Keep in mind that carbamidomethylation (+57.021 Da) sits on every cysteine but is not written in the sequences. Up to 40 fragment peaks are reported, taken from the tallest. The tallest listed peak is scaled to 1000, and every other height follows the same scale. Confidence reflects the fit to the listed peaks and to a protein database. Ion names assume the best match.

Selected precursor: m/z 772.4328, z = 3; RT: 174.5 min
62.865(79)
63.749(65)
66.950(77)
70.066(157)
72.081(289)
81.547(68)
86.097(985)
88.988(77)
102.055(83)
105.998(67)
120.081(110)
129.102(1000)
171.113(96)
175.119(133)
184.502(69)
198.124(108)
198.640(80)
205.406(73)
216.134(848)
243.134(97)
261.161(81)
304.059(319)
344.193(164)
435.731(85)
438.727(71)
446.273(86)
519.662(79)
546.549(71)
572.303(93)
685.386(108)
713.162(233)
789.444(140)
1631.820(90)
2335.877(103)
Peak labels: 175.119 y1 +R, 446.273 y4 +ASL, 789.444 y7 +TEL, 216.134 b2 +SK, 344.193 b3 +Q, 572.303 b5 +DL, 685.386 b6 +L, 198.124 b2-H2O, 243.134 internal-LE, 86.097 immonium L/I, 102.055 immonium E
Candidates:
1. SKQDLLEQLTELKTELASLR	fairly high, 90%
Modified residues: none | Formula: C100H175N27O35 | Error: +0.9 ppm | Cleavages seen: 7 of 19 | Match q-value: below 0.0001 | Protein match: Large subunit ribosomal protein L29 (CNAG_00771, J9VF13) | Organism: Cryptococcus neoformans

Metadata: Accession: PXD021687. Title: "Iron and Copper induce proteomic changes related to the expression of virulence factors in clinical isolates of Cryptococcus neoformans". Sample: Cryptococcus neoformans VNI. Experimental condition: strain: clinical isolate 2807 (VNI); material: cytoplasmic protein extract of yeast cells; medium: minimal medium. Proteins were subjected to digestion with trypsin. Data were collected on Q Exactive HF.